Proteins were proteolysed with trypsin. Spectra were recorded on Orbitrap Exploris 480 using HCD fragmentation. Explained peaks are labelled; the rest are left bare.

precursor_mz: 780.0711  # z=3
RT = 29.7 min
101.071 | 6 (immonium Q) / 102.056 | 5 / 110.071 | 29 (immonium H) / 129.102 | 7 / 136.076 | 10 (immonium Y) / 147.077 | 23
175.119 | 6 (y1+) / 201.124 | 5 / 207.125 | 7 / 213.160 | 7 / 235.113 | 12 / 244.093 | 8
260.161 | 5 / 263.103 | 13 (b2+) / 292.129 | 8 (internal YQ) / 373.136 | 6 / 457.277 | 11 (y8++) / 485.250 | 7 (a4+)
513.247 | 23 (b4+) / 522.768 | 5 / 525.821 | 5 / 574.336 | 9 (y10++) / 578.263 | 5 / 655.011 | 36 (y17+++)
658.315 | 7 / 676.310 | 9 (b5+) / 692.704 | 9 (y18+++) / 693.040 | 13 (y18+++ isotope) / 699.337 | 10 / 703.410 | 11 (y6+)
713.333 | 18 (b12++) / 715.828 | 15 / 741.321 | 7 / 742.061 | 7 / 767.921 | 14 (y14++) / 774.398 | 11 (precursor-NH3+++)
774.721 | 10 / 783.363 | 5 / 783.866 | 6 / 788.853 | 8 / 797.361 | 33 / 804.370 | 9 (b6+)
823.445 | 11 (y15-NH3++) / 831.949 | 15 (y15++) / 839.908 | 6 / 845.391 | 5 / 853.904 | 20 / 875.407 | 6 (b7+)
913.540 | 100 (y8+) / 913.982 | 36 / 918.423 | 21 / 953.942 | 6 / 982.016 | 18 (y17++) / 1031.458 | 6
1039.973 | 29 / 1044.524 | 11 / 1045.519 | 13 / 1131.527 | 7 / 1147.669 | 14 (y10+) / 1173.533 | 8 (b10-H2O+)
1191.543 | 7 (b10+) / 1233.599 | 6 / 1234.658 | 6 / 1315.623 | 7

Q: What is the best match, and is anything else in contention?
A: DFLHYQAQTSPHPLTLQVSR (confidence 0.99)